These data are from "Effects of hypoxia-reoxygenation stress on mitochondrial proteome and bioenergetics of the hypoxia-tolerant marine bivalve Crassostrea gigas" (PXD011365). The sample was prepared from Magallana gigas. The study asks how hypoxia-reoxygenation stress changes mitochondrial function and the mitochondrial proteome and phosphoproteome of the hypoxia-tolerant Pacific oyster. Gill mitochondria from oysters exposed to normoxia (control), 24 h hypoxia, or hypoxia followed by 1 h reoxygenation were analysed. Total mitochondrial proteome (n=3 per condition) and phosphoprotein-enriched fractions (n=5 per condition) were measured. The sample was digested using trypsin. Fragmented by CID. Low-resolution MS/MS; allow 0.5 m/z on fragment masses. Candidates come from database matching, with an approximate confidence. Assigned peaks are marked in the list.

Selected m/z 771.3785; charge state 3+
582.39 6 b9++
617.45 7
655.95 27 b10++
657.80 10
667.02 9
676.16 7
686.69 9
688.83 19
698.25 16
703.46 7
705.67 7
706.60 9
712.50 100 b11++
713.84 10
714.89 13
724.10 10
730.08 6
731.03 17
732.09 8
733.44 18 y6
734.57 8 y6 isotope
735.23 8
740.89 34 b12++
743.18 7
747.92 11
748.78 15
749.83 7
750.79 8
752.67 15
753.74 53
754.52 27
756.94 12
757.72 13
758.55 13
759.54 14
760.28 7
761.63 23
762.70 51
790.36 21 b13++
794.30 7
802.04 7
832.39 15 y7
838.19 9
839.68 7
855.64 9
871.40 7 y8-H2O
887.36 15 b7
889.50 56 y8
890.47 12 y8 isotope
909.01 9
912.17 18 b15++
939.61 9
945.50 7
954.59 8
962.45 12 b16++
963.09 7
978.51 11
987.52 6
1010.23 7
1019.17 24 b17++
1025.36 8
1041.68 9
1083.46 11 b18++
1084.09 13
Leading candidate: DKHVDEYFEFIGVNETLEK (99%)
Mods: none; Elemental formula: C105H154N24O35; Error: +5.5 ppm; Stretches of unproven order: D1-Y7, F8-E9, N14-E15